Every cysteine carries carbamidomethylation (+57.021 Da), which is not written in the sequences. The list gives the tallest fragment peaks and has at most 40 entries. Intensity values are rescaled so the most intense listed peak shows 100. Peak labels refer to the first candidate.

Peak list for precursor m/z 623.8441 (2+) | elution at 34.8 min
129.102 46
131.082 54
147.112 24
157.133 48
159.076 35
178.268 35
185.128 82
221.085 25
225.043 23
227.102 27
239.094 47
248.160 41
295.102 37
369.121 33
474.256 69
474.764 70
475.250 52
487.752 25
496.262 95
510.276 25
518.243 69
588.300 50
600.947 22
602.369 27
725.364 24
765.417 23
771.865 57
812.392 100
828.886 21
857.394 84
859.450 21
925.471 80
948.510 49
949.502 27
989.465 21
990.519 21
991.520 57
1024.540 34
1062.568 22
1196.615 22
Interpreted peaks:
y1 147.11
y6 602.37
y7 765.42
y9 991.52
y9++ 496.26
y10 1062.57
b2 185.13
y1-H2O 129.10
y9-NH3++ 487.75
a2 157.13
Suggested sequence: ALAPEYAK[Carbamyl]AAAK
Reliability: 40%
Competing matches: another sequence or form - 60%

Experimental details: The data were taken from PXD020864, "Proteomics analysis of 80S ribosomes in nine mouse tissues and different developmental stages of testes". This sample is of Mus musculus origin. Experimental condition: material: liver; time: adult; extract: 80S ribosome (monosome) proteins. Cleaved with trypsin. Acquisition: HCD on Orbitrap Fusion Lumos.